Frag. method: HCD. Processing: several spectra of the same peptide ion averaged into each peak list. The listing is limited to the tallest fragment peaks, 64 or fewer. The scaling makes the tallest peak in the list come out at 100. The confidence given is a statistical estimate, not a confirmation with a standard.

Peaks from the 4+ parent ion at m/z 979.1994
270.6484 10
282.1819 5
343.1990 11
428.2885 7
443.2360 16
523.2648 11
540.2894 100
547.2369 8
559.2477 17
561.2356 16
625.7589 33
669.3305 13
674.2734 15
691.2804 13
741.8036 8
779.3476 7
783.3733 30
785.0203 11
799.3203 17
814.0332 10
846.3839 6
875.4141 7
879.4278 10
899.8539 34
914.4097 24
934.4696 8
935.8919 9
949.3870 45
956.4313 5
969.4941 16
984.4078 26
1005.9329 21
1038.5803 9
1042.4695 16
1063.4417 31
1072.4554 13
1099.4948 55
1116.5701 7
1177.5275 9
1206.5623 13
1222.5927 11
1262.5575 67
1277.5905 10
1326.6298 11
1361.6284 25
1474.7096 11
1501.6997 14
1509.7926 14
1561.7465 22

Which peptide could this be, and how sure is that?
- TREGN(deam)DFYHEMTDSNVIDKVSLVYGQMNEPPGNR | 99%

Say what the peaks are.
443.2360: y4, 540.2894: y5, 270.6484: y5^2+, 669.3305: y6, 783.3733: y7, 914.4097: y8, 1042.4695: y9, 1099.4948: y10, 1262.5575: y11, 1361.6284: y12, 1474.7096: y13, 1561.7465: y14, 559.2477: b5, 674.2734: b6, 984.4078: b8, 561.2356: b9^2+, 625.7589: b10^2+, 691.2804: b11^2+, 741.8036: b12^2+, 799.3203: b13^2+, 899.8539: b15^2+, 949.3870: b16^2+, 1005.9329: b17^2+, 1063.4417: b18^2+, 785.0203: b20^3+, 814.0332: b21^3+, 1326.6298: b23^2+, 523.2648: y5-17, 343.1990: internal DKV, 428.2885: internal KVSL